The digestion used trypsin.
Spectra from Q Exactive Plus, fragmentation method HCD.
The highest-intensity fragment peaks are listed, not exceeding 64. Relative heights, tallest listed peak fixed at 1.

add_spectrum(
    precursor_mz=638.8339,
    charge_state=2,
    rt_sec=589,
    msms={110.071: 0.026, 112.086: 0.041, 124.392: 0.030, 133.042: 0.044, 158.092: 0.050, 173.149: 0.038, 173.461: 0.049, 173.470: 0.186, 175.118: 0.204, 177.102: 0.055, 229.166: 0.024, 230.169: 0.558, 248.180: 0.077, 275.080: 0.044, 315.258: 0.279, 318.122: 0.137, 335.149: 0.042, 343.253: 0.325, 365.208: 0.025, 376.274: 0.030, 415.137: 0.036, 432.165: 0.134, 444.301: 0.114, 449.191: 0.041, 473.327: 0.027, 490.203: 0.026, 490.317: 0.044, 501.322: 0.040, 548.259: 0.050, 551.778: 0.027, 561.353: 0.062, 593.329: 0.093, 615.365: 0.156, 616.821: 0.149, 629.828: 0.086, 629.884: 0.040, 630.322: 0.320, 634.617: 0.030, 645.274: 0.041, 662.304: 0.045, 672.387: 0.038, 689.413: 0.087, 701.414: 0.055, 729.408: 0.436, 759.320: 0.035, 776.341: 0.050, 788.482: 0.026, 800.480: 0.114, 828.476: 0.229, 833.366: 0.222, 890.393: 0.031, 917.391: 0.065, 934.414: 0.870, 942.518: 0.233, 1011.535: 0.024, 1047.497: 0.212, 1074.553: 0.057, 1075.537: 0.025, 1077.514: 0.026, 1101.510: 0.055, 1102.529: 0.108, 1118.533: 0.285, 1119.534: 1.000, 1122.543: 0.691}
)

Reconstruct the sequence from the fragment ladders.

The precursor, m/z 638.8339 with charge state 2+, has neutral mass 1275.653 Da.

y ladder (C-terminus first), start = water + proton (19.018):
y1 175.118: +156.100 = R
y2 335.149: +160.031 = C(+57.02)
y3 449.191: +114.042 = N
y4 548.259: +99.068 = V
y5 662.304: +114.045 = N
y6 776.341: +114.037 = N
y7 833.366: +57.025 = G
y8 934.414: +101.048 = T
Subtract the last y ion from the whole peptide (MH+): 342.25 = L/I with the terminal +229.16

b ladder, starting at 1.007 for a proton, read from the N-terminus:
b1 343.253: +342.246 = L/I with the terminal +229.16
b2 444.301: +101.048 = T
b3 501.322: +57.021 = G
b4 615.365: +114.043 = N
b5 729.408: +114.043 = N
b6 828.476: +99.068 = V
b7 942.518: +114.042 = N
From the last b ion to the whole peptide (MH+, less water): 316.13 = possibly C(+57.02) + R (order not shown)

The peptide matched here is (tmt)-ITGNNVNC(cam)R; its mass is calculated as 1275.656 Da. Telling L from I takes more than these masses.

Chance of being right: 99%
Fragment matches:
112.086: R-NH3 immonium
133.042: C(cam) immonium
158.092: y1-NH3
175.118: y1
230.169: intact tag
275.080: internal-NC(cam)
315.258: a1
318.122: y2-NH3
335.149: y2
343.253: b1
432.165: y3-NH3
444.301: b2
449.191: y3
473.327: a3
501.322: b3
548.259: y4
615.365: b4
629.828: prec-H2O^2+
630.322: prec-NH3^2+
645.274: y5-NH3
662.304: y5
701.414: a5
729.408: b5
759.320: y6-NH3
776.341: y6
800.480: a6
828.476: b6
833.366: y7
917.391: y8-NH3
934.414: y8
942.518: b7